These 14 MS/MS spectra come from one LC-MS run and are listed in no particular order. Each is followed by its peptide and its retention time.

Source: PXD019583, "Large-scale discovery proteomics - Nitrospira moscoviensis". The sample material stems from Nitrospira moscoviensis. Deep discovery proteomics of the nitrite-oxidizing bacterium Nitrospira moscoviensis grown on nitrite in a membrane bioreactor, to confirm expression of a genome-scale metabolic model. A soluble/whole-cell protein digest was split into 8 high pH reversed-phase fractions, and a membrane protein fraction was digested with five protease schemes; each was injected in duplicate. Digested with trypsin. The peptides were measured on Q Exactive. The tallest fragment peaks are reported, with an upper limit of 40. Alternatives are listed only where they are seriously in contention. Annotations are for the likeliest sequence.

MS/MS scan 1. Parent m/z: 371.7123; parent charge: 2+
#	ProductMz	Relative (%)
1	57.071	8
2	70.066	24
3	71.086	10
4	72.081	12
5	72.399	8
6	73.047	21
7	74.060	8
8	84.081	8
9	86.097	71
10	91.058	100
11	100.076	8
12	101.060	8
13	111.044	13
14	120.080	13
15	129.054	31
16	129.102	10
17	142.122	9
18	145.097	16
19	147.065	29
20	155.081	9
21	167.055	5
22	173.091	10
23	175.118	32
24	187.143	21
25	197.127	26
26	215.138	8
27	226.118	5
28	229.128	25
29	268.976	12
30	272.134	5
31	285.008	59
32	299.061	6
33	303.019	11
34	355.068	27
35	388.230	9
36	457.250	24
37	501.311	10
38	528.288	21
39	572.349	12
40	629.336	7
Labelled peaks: y_1 +R at 175.118; y_4 +PAN at 457.250; y_4^2 at 229.128; y_5 +A at 528.288; y_6 +T at 629.336; b_2 +LT at 215.138; y_2-17 at 272.134; b_2-18 at 197.127; a_2 at 187.143; imm P at 70.066; imm T at 74.060; imm L/I at 86.097
Putative peptide: LTAPANR - 0.98
tR = 8.8 min

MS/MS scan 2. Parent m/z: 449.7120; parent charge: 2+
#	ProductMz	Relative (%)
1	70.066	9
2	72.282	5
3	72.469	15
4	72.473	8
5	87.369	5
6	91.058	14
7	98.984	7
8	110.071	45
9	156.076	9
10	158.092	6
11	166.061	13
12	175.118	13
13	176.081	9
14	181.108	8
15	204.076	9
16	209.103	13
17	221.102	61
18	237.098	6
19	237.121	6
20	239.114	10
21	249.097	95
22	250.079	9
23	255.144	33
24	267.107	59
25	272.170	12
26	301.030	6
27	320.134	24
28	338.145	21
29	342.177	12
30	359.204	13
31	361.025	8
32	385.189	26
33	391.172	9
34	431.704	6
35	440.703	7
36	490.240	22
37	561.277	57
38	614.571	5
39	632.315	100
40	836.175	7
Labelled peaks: y_1 +R at 175.118; y_2 +P at 272.170; y_3 +S at 359.204; y_4 +M at 490.240; y_5 +A at 561.277; y_6 +A at 632.315; y_7^2 +H at 385.189; b_2 +EH at 267.107; b_3 +A at 338.145; y_1-17 at 158.092; y_2-17 at 255.144; y_3-17 at 342.177; b_2-18 at 249.097; b_3-18 at 320.134; b_4-18 at 391.172; a_2 at 239.114; precursor-18^2 at 440.703; int HA-28 at 181.108; int HA at 209.103; imm P at 70.066; imm H at 110.071
Putative peptide: EHAAMSPR - 0.99
tR = 2.6 min

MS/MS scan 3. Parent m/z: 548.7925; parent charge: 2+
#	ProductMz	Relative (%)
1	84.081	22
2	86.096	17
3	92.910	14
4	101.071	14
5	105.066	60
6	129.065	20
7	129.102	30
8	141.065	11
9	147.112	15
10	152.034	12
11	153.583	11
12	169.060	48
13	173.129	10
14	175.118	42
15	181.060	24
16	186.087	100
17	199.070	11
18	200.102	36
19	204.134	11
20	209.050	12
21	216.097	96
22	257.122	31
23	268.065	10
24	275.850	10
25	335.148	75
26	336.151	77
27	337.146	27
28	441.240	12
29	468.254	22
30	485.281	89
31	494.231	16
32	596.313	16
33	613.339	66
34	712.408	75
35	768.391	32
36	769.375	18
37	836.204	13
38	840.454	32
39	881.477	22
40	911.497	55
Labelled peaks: y_1 +R at 175.118; y_5 at 485.281; y_6 +Q at 613.339; y_7 +V at 712.408; y_9 +AQ at 911.497; b_2 +GQ at 186.087; b_3 +A at 257.122; y_5-17 at 468.254; y_6-17 at 596.313; b_2-17 at 169.060; int QA at 200.102; imm Q at 101.071
Putative peptide: GQAQVQPGGVR - 0.99
tR = 12.1 min

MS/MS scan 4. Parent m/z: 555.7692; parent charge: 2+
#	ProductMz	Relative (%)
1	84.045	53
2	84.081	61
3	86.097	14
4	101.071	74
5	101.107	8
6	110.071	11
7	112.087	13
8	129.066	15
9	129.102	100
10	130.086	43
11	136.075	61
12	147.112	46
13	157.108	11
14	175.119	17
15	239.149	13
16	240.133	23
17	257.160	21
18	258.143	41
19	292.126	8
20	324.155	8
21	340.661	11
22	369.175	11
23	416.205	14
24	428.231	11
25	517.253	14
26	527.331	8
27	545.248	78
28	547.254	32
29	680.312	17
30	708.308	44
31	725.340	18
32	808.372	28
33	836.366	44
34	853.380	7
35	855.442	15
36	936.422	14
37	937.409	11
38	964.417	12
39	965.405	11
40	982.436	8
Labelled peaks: y_1 +K at 147.112; b_3 +RMQ at 416.205; b_4 +E at 545.248; b_5 +Y at 708.308; b_6 +Q at 836.366; b_7 +Q at 964.417; y_1-18 at 129.102; y_1-17 at 130.086; y_2-18 at 257.160; y_2-17 at 258.143; y_7-18 at 936.422; y_7-17 at 937.409; a_4 at 517.253; a_5 at 680.312; a_6 at 808.372; precursor-17^2 at 547.254; int YQ at 292.126; imm E-18 at 84.045; imm K-17 at 84.081; imm Q at 101.071; imm K at 101.107; imm R-17 at 112.087; imm Y at 136.075
Putative peptide: RMQEYQQK - 0.99
tR = 3.7 min

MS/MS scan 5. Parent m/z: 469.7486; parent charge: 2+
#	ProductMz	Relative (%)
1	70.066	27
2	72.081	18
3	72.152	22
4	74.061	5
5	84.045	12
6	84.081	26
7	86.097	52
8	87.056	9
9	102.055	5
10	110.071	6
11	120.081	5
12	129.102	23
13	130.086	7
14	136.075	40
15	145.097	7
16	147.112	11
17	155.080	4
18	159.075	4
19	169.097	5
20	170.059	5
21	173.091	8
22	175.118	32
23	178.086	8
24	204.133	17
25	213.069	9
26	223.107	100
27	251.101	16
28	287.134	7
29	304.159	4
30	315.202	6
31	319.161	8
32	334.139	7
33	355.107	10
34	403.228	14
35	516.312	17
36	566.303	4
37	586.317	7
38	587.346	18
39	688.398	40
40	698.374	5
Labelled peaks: y_1 +R at 175.118; y_2 +E at 304.159; y_3 +V at 403.228; y_4 +I at 516.312; y_5 +A at 587.346; y_6 +T at 688.398; b_2 +SY at 251.101; y_2-17 at 287.134; b_3-18 at 334.139; a_2 at 223.107; int TA-28 at 145.097; int TA-18 at 155.080; int TA at 173.091; imm V at 72.081; imm T at 74.061; imm E-18 at 84.045; imm L/I at 86.097; imm E at 102.055; imm Y at 136.075
Putative peptide: SYTAIVER - 0.99
tR = 29.2 min

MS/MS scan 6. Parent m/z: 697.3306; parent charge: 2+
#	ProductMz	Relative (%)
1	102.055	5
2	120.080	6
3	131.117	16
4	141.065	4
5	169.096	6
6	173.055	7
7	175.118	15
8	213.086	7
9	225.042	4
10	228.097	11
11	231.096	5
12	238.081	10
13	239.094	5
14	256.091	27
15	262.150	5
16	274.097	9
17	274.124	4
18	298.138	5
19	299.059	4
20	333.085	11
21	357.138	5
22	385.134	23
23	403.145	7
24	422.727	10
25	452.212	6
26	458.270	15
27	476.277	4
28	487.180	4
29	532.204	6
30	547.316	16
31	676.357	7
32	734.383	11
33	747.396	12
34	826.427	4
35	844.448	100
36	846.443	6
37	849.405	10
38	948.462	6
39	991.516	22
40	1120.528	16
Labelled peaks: y_1 +R at 175.118; y_2 +S at 262.150; y_4 +TI at 476.277; y_5 +A at 547.316; y_6 +E at 676.357; y_7 +A at 747.396; y_8 +P at 844.448; y_8^2 at 422.727; y_9 +F at 991.516; b_2 +DG at 173.055; b_4 +TE at 403.145; y_4-18 at 458.270; b_3-18 at 256.091; b_4-18 at 385.134; b_5-18 at 532.204; int PA at 169.096; int TE-18 at 213.086; int TE at 231.096; int PAE at 298.138; imm E at 102.055; imm F at 120.080
Putative peptide: DGTEFPAEATISR - 0.99
tR = 52.0 min

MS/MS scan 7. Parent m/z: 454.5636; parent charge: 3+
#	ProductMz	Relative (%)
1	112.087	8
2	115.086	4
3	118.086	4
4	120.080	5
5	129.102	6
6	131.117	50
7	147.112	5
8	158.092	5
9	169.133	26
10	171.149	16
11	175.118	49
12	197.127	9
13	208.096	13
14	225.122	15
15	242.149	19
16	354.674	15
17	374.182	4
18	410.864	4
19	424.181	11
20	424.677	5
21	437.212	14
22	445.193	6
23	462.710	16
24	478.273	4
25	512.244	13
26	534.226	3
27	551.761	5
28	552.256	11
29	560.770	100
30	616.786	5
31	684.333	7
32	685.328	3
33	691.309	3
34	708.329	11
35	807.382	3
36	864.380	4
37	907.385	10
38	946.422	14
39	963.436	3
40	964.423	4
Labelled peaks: y_1 +R at 175.118; y_3 +FD at 437.212; y_5^2 +RD at 354.674; y_7^2 +TD at 462.710; y_8^2 +V at 512.244; y_9^2 +P at 560.770; y_9^3 at 374.182; b_2 +LQ at 242.149; y_1-17 at 158.092; y_4-18 at 534.226; y_5-17 at 691.309; y_7-17 at 907.385; y_9-18^2 at 551.761; y_9-17^2 at 552.256; b_2-17 at 225.122; int PV-28 at 169.133; int PV at 197.127; int PVTDRD at 684.333; imm R-17 at 112.087; imm F at 120.080
Putative peptide: LQPVTDRDFDR - 0.99
tR = 32.5 min

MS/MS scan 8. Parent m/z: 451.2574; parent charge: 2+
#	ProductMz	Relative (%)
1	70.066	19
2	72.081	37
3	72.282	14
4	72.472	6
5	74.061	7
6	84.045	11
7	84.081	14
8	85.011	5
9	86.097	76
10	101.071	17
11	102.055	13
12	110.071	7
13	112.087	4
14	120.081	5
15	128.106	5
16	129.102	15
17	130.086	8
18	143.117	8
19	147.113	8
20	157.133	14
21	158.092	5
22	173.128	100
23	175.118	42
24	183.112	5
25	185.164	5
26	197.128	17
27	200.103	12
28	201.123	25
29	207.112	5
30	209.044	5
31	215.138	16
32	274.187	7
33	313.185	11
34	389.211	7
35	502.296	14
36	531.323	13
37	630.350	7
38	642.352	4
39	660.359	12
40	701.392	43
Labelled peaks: y_1 +R at 175.118; y_3 +VD at 389.211; y_4 +L at 502.296; y_5 +Q at 630.350; y_6 +A at 701.392; b_2 +TV at 201.123; y_1-17 at 158.092; b_2-18 at 183.112; a_1 at 74.061; a_2 at 173.128; int AQ at 200.103; int AQL at 313.185; imm V at 72.081; imm Q-17 at 84.045; imm L/I at 86.097; imm Q at 101.071; imm R-17 at 112.087
Putative peptide: TVAQLVDR - 0.99
tR = 28.4 min

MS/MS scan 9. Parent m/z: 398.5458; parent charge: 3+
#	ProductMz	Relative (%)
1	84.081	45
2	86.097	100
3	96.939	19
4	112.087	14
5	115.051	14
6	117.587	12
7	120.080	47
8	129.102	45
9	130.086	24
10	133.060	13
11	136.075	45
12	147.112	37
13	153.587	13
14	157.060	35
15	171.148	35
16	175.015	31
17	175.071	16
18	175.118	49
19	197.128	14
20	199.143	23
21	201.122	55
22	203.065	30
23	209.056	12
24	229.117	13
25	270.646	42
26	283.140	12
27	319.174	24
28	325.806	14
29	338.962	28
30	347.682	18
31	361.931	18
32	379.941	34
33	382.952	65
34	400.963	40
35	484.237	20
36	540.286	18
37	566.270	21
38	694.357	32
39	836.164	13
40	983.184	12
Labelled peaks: y_1 +R at 175.118; y_4 +HLD at 540.286; y_4^2 at 270.646; y_5^2 +P at 319.174; y_6 +G at 694.357; y_6^2 at 347.682; b_2 +SD at 203.065; a_2 at 175.071; imm L/I at 86.097; imm R-17 at 112.087
Putative peptide: SDVVVGPHLDR - 0.99
tR = 29.8 min

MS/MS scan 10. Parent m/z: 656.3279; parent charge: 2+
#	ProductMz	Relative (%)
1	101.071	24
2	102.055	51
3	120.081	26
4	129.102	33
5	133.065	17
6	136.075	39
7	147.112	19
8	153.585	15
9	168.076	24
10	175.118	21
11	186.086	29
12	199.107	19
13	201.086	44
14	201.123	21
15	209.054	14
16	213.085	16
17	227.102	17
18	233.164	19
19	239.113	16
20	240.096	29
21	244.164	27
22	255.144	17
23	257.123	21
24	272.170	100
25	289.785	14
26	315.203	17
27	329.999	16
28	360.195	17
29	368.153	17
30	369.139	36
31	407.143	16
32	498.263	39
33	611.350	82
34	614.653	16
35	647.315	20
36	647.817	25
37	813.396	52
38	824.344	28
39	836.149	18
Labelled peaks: y_1 +R at 175.118; y_2 +P at 272.170; y_4 +PE at 498.263; y_5 +L at 611.350; y_7 +SD at 813.396; b_2 +QG at 186.086; b_3 +A at 257.123; y_2-17 at 255.144; b_2-18 at 168.076; b_3-18 at 239.113; b_3-17 at 240.096; b_4-18 at 368.153; b_4-17 at 369.139; a_1 at 101.071; precursor-18^2 at 647.315; precursor-17^2 at 647.817; int PE-28 at 199.107; int AE at 201.086; int IS at 201.123; int PE at 227.102; imm E at 102.055
Putative peptide: QGAEISDLPEPR - 0.99
tR = 43.1 min

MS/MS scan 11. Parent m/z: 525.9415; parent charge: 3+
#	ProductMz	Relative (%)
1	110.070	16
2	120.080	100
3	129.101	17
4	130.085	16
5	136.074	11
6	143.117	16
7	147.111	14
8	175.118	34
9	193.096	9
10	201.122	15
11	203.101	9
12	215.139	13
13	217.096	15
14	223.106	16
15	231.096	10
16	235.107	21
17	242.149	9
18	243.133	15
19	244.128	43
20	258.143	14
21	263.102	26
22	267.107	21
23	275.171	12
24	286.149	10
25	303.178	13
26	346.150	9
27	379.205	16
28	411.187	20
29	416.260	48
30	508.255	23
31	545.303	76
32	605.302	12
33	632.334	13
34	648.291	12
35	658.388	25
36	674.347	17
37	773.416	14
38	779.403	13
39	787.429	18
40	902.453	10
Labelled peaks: y_1 +R at 175.118; y_2 +Q at 303.178; y_3 +L at 416.260; y_4 +E at 545.303; y_5 +L at 658.388; y_6 +D at 773.416; b_2 +LQ at 242.149; b_3 +H at 379.205; b_4 +E at 508.255; b_5 +P at 605.302; y_2-17 at 286.149; int PPTD at 411.187; imm H at 110.070
Putative peptide: LQHEPPTDLELQR - 0.99
tR = 37.9 min

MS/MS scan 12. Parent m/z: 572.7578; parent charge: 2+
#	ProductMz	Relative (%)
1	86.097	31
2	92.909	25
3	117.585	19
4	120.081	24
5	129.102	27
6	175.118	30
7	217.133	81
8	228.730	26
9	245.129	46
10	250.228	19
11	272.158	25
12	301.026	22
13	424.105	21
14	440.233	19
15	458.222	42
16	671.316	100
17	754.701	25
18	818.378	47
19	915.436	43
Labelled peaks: y_1 +R at 175.118; y_4 +GHA at 440.233; y_7 +GSS at 671.316; y_8 +F at 818.378; y_9 +P at 915.436; y_9^2 at 458.222; int PF-28 at 217.133; int PF at 245.129; imm F at 120.081
Putative peptide: NDPFGSSGHAR - 0.99
tR = 11.7 min

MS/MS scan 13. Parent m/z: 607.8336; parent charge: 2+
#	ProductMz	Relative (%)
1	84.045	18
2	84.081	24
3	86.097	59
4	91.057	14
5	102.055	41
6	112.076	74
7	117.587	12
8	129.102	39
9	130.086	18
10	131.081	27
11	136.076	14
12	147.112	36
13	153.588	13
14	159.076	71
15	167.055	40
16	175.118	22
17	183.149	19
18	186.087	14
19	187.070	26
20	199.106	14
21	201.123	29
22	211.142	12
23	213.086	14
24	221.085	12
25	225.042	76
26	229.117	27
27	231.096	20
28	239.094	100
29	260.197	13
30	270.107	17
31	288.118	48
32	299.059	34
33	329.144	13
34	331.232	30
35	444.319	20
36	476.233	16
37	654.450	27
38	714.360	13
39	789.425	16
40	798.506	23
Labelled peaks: y_1 +K at 147.112; y_2 +L at 260.197; y_3 +A at 331.232; y_4 +I at 444.319; y_6 +PI at 654.450; y_8 +GS at 798.506; b_2 +TG at 159.076; b_3 +E at 288.118; y_1-18 at 129.102; y_1-17 at 130.086; b_3-18 at 270.107; a_2 at 131.081; imm E-18 at 84.045; imm K-17 at 84.081; imm L/I at 86.097; imm E at 102.055
Putative peptide: TGEEGSPIIALK - 0.99
tR = 44.1 min

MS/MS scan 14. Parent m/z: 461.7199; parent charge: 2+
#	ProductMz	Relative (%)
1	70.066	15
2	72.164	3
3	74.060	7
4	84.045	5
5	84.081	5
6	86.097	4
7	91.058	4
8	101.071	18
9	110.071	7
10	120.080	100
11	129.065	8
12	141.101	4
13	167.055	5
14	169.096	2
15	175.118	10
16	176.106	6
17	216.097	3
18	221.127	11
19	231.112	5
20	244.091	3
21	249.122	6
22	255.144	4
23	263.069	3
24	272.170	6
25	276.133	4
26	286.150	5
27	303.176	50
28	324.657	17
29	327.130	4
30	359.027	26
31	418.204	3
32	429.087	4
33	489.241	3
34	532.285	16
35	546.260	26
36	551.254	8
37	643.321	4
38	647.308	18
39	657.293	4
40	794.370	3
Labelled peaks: y_1 +R at 175.118; y_2 +Q at 303.176; y_3 +D at 418.204; y_4 +A at 489.241; y_5 +G at 546.260; y_6 +T at 647.308; y_7 +F at 794.370; b_2 +GA at 129.065; b_3 +F at 276.133; y_2-17 at 286.150; a_2 at 101.071; int DQ-28 at 216.097; int FT-28 at 221.127; int FT-18 at 231.112; int DQ at 244.091; int FT at 249.122; imm T at 74.060; imm Q-17 at 84.045; imm F at 120.080
Putative peptide: GAFTGADQR - 0.99
tR = 13.6 min